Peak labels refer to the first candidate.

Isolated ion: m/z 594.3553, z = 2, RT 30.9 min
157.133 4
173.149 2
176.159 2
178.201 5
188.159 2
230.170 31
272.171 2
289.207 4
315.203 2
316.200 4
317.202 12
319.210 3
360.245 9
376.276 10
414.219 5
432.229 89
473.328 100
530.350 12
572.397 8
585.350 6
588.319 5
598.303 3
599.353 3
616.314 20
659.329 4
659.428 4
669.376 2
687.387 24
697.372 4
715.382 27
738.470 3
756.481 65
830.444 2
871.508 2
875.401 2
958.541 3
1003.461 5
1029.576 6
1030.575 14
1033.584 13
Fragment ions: 376.28 -> y1, 473.33 -> y2, 572.40 -> y3, 659.43 -> y4, 756.48 -> y5, 871.51 -> y6, 317.20 -> b1, 432.23 -> b2, 616.31 -> b4, 715.38 -> b5, 738.47 -> y5-H2O, 414.22 -> b2-H2O, 598.30 -> b4-H2O, 697.37 -> b5-H2O, 289.21 -> a1, 588.32 -> a4, 687.39 -> a5, 585.35 -> parent-H2O 2+, 230.17 -> tag ion
Call: [+229.1629]-SDPSVPK[+229.1629]
Estimated confidence: almost certain
Close rivals: nothing close
PTMs: a TMT 6/10/11-plex tag on the N-terminus and a TMT 6/10/11-plex tag on K7
Formula: C47[13C]8H92N10[15N]2O16
Calculated mass: 1186.6963 Da
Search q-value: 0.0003
Protein match: 5-aminolevulinate synthase, non-specific, mitochondrial (Alas1, Q8VC19)
Species: Mus musculus
Observed mass: 1186.696 Da

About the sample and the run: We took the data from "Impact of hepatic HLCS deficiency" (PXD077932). The sample material stems from Mus musculus. Recorded for this sample: run type: fraction series; material: liver; genotype: Hlcs floxed; time: 24 h fasted; tmt mix: eGFP-injected control and iCre-injected Hlcs liver knockout; fraction: 15. The sample was digested using trypsin. How were the spectra acquired? On Orbitrap Fusion Lumos, using HCD.